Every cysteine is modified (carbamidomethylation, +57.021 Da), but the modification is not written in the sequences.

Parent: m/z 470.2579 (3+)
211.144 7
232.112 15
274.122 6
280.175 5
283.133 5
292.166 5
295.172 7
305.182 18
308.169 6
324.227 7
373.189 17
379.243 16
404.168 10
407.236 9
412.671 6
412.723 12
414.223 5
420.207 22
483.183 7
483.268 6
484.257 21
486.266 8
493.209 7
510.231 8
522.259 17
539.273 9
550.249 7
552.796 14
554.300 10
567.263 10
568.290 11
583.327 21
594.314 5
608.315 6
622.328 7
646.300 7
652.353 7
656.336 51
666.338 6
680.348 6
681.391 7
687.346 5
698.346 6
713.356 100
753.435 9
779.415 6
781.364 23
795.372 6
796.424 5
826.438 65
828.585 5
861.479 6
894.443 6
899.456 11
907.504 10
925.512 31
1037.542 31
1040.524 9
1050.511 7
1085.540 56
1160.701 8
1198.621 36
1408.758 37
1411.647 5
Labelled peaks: 305.182 (y3) | 420.207 (y4) | 656.336 (y6) | 713.356 (y7) | 826.438 (y8) | 925.512 (y9) | 1085.540 (y10) | 1198.621 (y11) | 211.144 (b2) | 324.227 (b3) | 484.257 (b4) | 583.327 (b5) | 753.435 (b7) | 552.796 (b10^2) | 907.504 (y9-H2O) | 594.314 (b11-H2O^2) | 1408.758 (precursor) | 274.122 (internal IC) | 308.169 (internal LGH) | 373.189 (internal ICV) | 407.236 (internal VLGH)
Potential peptides:
#1 PIICVLGHVDTGK | 99%
Chemical formula: C62H105N17O18S | Precursor mass error: -1.8 ppm | Bond coverage: 8 of 12 | From protein: Eukaryotic translation initiation factor 5B (Eif5b, Q05D44) | Taxon: Mus musculus | Observed mass: 1407.752 Da

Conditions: Taxonomy: Mus musculus. The sample: treatment: proximity-dependent biotinylation of Lima1 interactors; extract: anti-biotin antibody enrichment of biotinylated peptides. Protease used: trypsin. Measured on timsTOF Pro. Note that fragments of known charge are reported as if singly charged.